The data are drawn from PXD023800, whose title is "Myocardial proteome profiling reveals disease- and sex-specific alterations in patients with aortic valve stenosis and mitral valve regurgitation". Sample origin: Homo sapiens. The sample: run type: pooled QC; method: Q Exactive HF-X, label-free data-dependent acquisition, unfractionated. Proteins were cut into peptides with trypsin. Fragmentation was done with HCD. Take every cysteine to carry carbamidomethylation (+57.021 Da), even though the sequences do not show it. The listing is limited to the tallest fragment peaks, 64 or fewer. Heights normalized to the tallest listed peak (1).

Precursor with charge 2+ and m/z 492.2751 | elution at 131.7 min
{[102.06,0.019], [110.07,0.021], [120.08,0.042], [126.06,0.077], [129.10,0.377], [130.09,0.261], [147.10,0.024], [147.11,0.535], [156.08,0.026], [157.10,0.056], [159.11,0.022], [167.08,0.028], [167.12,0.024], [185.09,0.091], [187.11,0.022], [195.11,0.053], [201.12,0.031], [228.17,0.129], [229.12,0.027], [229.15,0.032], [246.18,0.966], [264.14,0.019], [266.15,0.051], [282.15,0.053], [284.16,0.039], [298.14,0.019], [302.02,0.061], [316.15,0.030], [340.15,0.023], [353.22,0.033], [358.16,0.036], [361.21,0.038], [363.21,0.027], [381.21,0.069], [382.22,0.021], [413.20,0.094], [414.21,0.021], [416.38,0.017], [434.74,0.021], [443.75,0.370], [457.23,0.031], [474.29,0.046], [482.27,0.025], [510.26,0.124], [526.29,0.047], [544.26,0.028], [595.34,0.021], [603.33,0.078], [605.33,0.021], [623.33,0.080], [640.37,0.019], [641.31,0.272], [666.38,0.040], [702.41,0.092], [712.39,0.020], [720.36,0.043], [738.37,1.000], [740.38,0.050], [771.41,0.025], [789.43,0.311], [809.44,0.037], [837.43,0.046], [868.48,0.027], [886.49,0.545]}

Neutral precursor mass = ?
It comes to 982.536 Da, via (m/z − 1.00728) × 2.

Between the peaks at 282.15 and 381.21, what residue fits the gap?
Spacing 99.06 -> valine (V), residue mass 99.07.

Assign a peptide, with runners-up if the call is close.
{"PPSVELDVK": "99%"}

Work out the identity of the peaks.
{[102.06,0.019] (immonium E), [110.07,0.021] (unknown), [120.08,0.042] (unknown), [126.06,0.077] (unknown), [129.10,0.377] (y1-H2O), [130.09,0.261] (y1-NH3), [147.10,0.024] (unknown), [147.11,0.535] (y1), [156.08,0.026] (unknown), [157.10,0.056] (internal PS-CO), [159.11,0.022] (internal SV-CO), [167.08,0.028] (internal PS-H2O), [167.12,0.024] (a2), [185.09,0.091] (internal PS), [187.11,0.022] (internal SV), [195.11,0.053] (b2), [201.12,0.031] (internal VE-CO), [228.17,0.129] (y2-H2O), [229.12,0.027] (internal VE), [229.15,0.032] (y2-NH3), [246.18,0.966] (y2), [264.14,0.019] (unknown), [266.15,0.051] (internal PSV-H2O), [282.15,0.053] (b3), [284.16,0.039] (internal PSV), [298.14,0.019] (unknown), [302.02,0.061] (unknown), [316.15,0.030] (internal SVE), [340.15,0.023] (internal ELD-H2O), [353.22,0.033] (unknown), [358.16,0.036] (internal ELD), [361.21,0.038] (y3), [363.21,0.027] (b4-H2O), [381.21,0.069] (b4), [382.22,0.021] (unknown), [413.20,0.094] (internal PSVE), [414.21,0.021] (unknown), [416.38,0.017] (unknown), [434.74,0.021] (y8-H2O++), [443.75,0.370] (y8++), [457.23,0.031] (internal VELD), [474.29,0.046] (y4), [482.27,0.025] (unknown), [510.26,0.124] (b5), [526.29,0.047] (internal PSVEL), [544.26,0.028] (unknown), [595.34,0.021] (unknown), [603.33,0.078] (y5), [605.33,0.021] (b6-H2O), [623.33,0.080] (unknown), [640.37,0.019] (unknown), [641.31,0.272] (internal PSVELD), [666.38,0.040] (unknown), [702.41,0.092] (y6), [712.39,0.020] (unknown), [720.36,0.043] (b7-H2O), [738.37,1.000] (b7), [740.38,0.050] (unknown), [771.41,0.025] (unknown), [789.43,0.311] (y7), [809.44,0.037] (a8), [837.43,0.046] (b8), [868.48,0.027] (y8-H2O), [886.49,0.545] (y8)}

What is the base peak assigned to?
m/z 738.37 represents b7, namely the first 7 residues (PPSVELD), charge 1+.

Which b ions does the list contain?
b2, b3, b4, b5, b7 and b8.

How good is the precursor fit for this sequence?
Since the calculated m/z is 492.2740, the error works out to +2.2 ppm.

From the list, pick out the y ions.
y1, y2, y3, y4, y5, y6, y7 and y8.